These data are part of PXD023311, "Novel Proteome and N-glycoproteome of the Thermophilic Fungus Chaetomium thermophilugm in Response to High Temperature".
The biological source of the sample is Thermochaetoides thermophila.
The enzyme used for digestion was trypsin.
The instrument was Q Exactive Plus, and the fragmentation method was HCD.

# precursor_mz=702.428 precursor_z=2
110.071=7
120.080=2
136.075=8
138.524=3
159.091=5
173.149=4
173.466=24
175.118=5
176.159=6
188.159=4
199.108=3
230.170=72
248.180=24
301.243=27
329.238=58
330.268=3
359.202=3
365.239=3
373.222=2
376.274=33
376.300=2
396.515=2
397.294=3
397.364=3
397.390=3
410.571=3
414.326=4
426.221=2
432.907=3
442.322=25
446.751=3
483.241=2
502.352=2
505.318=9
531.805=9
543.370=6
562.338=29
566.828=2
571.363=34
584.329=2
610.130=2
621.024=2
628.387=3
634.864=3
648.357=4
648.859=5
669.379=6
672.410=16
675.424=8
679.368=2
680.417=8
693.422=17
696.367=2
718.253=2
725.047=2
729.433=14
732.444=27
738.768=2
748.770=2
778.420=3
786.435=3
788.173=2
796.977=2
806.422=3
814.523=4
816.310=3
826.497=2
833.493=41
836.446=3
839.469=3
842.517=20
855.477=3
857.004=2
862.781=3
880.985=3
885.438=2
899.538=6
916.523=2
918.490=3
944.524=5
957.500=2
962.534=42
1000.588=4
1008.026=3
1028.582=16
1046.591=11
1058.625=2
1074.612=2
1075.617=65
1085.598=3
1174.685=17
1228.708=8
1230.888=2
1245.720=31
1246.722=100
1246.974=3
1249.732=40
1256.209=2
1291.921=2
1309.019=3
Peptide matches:
1) (+229.16)-VIETGLGEK(+229.16), 99%
Modified residues: a TMT 6/10/11-plex tag on the N-terminus and a TMT 6/10/11-plex tag on K9 | Molecular formula: C57[13C]8H112N12[15N]2O19 | Explained intensity: 55% | Bonds covered: 8 of 8 | Protein: Delta(24(24(1)))-sterol reductase (CTHT_0066940, G0SGN2) | Species: Chaetomium thermophilum | Precursor neutral mass: 1402.841 Da
Fragment assignments: 376.274 (y1), 505.318 (y2), 562.338 (y3), 675.424 (y4), 732.444 (y5), 833.493 (y6), 962.534 (y7), 1075.617 (y8), 329.238 (b1), 442.322 (b2), 571.363 (b3), 672.410 (b4), 729.433 (b5), 842.517 (b6), 899.538 (b7), 1028.582 (b8), 944.524 (y7-H2O), 301.243 (a1), 414.326 (a2), 543.370 (a3), 814.523 (a6), 1000.588 (a8), 693.422 (prec-H2O²⁺), 230.170 (intact tag)